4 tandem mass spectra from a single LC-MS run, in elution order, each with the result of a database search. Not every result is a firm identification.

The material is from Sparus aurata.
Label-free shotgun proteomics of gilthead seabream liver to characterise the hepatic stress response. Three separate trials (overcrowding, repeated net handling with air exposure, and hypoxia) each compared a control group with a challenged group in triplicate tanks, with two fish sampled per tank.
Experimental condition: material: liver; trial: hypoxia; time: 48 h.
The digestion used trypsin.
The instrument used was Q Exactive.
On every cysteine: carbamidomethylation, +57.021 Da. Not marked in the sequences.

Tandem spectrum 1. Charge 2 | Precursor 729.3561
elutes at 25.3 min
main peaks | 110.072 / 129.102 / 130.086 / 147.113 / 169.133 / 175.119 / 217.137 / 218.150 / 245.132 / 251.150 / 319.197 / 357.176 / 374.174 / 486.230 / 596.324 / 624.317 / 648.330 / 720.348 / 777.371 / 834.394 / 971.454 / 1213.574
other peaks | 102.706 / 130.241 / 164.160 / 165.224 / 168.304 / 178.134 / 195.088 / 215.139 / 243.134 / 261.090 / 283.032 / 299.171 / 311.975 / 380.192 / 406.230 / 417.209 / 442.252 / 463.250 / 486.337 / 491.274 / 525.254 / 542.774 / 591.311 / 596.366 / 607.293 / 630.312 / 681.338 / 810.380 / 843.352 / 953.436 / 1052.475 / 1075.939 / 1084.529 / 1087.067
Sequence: LMELHGEGGAGSTAK [99%]
Residues whose order the peaks leave open: L1-M2, G9-A10
Identified fragments: {"147.113": "y1+", "218.150": "y2+", "319.197": "y3+", "406.230": "y4+", "463.250": "y5+", "591.311": "y7+", "648.330": "y8+", "777.371": "y9+", "834.394": "y10+", "971.454": "y11+", "486.230": "y11++", "1084.529": "y12+", "542.774": "y12++", "1213.574": "y13+", "607.293": "y13++", "245.132": "b2+", "374.174": "b3+", "624.317": "b5+", "681.338": "b6+", "810.380": "b7+", "1052.475": "b11+", "129.102": "y1-H2O+", "130.086": "y1-NH3+", "953.436": "y11-H2O+", "217.137": "a2+", "596.324": "a5+", "720.348": "p-H2O++", "195.088": "internal HG", "215.139": "internal EL-CO", "243.134": "internal EL", "251.150": "internal LH", "261.090": "internal ME", "380.192": "internal ELH", "110.072": "H immonium"}

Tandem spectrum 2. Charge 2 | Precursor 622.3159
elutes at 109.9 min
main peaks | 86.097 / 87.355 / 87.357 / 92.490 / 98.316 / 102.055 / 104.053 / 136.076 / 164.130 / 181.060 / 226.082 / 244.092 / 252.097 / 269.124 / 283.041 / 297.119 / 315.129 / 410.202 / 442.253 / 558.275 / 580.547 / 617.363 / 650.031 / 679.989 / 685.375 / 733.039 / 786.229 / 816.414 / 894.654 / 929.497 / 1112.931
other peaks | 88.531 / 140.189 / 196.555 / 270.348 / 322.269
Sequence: ENALMPNWLR [90%]
Residues whose order the peaks leave open: E1-N2, P6-R10
Identified fragments: {"685.375": "y5+", "816.414": "y6+", "929.497": "y7+", "244.092": "b2+", "315.129": "b3+", "226.082": "b2-H2O+", "297.119": "b3-H2O+", "410.202": "b4-H2O+", "102.055": "a1+", "86.097": "L/I immonium", "104.053": "M immonium"}

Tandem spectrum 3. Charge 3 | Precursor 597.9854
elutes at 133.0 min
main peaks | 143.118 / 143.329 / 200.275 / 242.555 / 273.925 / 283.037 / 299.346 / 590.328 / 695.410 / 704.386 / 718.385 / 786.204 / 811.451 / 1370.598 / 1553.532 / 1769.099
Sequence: IVGDLAQFMVQNSLTR [60%]
Identified fragments: {"590.328": "y5+", "718.385": "y6+", "704.386": "y12++"}

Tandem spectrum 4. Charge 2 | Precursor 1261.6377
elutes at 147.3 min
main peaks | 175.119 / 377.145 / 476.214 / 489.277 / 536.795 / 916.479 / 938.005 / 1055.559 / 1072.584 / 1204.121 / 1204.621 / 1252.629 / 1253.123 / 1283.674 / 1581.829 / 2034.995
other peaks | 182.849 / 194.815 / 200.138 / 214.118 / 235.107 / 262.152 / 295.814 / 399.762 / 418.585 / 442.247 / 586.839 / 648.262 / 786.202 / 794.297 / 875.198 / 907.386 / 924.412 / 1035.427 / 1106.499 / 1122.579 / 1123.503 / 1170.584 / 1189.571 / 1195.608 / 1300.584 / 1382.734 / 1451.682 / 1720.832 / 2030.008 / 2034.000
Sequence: DFNVGDYIQAVLDRNLAENISR [99%]
Residues whose order the peaks leave open: F2-N3, G5-D6, Y7-I8, Q9-A10, V11-D13, L16-E18, N19-I20
Identified fragments: {"175.119": "y1+", "262.152": "y2+", "489.277": "y4+", "916.479": "y8+", "1072.584": "y9+", "938.005": "y16++", "1204.121": "y21++", "377.145": "b3+", "476.214": "b4+", "648.262": "b6+", "924.412": "b8+", "1123.503": "b10+", "1720.832": "b15+", "2034.000": "b18+", "1055.559": "y9-NH3+", "1170.584": "y10-NH3+", "1283.674": "y11-NH3+", "1382.734": "y12-NH3+", "1581.829": "y14-NH3+", "1195.608": "y21-NH3++", "794.297": "b7-NH3+", "907.386": "b8-NH3+", "235.107": "a2+", "1252.629": "p-H2O++", "1253.123": "p-NH3++", "214.118": "internal NV", "1204.621": "y21++ 13C", "2034.995": "b18+ 13C"}